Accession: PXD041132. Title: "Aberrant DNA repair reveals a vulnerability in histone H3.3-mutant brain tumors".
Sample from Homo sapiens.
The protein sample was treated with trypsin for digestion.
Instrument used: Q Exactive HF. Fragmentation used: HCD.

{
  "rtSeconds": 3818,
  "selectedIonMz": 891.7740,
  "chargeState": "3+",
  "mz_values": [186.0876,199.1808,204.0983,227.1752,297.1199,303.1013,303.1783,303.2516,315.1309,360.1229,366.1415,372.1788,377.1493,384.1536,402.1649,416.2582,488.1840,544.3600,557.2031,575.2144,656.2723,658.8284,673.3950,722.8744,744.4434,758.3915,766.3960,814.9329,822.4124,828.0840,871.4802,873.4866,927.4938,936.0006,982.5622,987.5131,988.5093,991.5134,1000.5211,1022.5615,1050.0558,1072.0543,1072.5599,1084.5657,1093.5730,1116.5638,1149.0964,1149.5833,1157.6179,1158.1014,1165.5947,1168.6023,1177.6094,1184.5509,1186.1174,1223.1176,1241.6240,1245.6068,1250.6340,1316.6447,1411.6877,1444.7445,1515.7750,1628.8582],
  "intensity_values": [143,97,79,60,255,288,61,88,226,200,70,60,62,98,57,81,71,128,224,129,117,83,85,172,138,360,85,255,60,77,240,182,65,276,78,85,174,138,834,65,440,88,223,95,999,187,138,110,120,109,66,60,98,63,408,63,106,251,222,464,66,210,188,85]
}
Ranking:
* (+42.01)-MEGQSVEELLAKAEQDEAEKLQR 99%
Modified residues: acetylation on the N-terminus
Formula: C111H185N31O43S
Precursor error: +1.4 ppm
Bond coverage: 21 of 22
Species: Homo sapiens
Order taken from the database: Q22-R23
Fragment assignments: 1093.5730 y19++, 1000.5211 y17++, 1316.6447 y11, 1050.0558 y18++, 1186.1174 y21++, 758.3915 y13++, 303.1013 b2, 936.0006 y16++, 297.1199 int EGQ-H2O, 814.9329 y14++, 1245.6068 y10, 871.4802 y15++, 315.1309 int EGQ, 557.2031 b5-H2O, 1250.6340 y22++, 1444.7445 y12, 360.1229 b3, 1515.7750 y13, 1116.5638 y9, 873.4866 y7, 988.5093 y8, 722.8744 y12++, 186.0876 int GQ, 744.4434 y6, 1149.0964 y20-NH3++, 991.5134 y17-H2O++, 575.2144 b5, 544.3600 y4, 1157.6179 y20++, 656.2723 b6-H2O, 1241.6240 y22-H2O++, 1177.6094 y21-NH3++, 199.1808 int LL-CO, 1084.5657 y19-H2O++, 673.3950 y5, 1628.8582 y14, 658.8284 y11++, 416.2582 y3, 488.1840 b4, 1411.6877 b13-NH3, 927.4938 y16-NH3++, 303.1783 y2, 227.1752 int LL, 372.1788 int EEL, 402.1649 int EGQS